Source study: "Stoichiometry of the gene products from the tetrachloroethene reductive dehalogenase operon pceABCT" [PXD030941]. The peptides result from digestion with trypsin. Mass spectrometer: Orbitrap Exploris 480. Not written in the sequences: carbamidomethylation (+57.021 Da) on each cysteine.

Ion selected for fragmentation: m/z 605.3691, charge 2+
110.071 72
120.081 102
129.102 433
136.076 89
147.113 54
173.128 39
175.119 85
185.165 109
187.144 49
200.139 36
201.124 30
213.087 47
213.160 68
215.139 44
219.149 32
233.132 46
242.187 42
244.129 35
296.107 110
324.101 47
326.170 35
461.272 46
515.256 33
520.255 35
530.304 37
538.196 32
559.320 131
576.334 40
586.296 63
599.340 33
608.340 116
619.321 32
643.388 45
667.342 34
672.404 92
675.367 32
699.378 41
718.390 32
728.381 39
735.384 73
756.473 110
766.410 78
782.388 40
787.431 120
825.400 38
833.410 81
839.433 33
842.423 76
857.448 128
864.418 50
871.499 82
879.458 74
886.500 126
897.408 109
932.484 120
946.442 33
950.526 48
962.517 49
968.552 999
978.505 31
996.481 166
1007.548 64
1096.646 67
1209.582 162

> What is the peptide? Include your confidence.
LKPDLLNQIR
Estimated probability: 0.99
Competing matches: none close

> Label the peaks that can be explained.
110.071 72 none
120.081 102 none
129.102 433 none
136.076 89 none
147.113 54 none
173.128 39 none
175.119 85 y1
185.165 109 none
187.144 49 none
200.139 36 none
201.124 30 none
213.087 47 none
213.160 68 none
215.139 44 none
219.149 32 none
233.132 46 none
242.187 42 b2
244.129 35 none
296.107 110 none
324.101 47 none
326.170 35 int. PDL
461.272 46 none
515.256 33 none
520.255 35 none
530.304 37 y4
538.196 32 none
559.320 131 none
576.334 40 none
586.296 63 none
599.340 33 none
608.340 116 none
619.321 32 none
643.388 45 y5
667.342 34 none
672.404 92 none
675.367 32 none
699.378 41 none
718.390 32 none
728.381 39 none
735.384 73 none
756.473 110 y6
766.410 78 none
782.388 40 none
787.431 120 none
825.400 38 none
833.410 81 none
839.433 33 none
842.423 76 none
857.448 128 none
864.418 50 none
871.499 82 y7
879.458 74 none
886.500 126 none
897.408 109 none
932.484 120 none
946.442 33 none
950.526 48 none
962.517 49 none
968.552 999 y8
978.505 31 none
996.481 166 none
1007.548 64 none
1096.646 67 y9
1209.582 162 none

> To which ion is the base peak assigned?
The m/z 968.552 peak is y8, meaning the last 8 residues (PDLLNQIR), charge 1+.

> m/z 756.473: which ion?
The annotation at m/z 756.473 is y6, which stands for the last 6 residues (LLNQIR), charge 1+.

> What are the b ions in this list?
b2.

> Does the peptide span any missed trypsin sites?
Zero missed sites.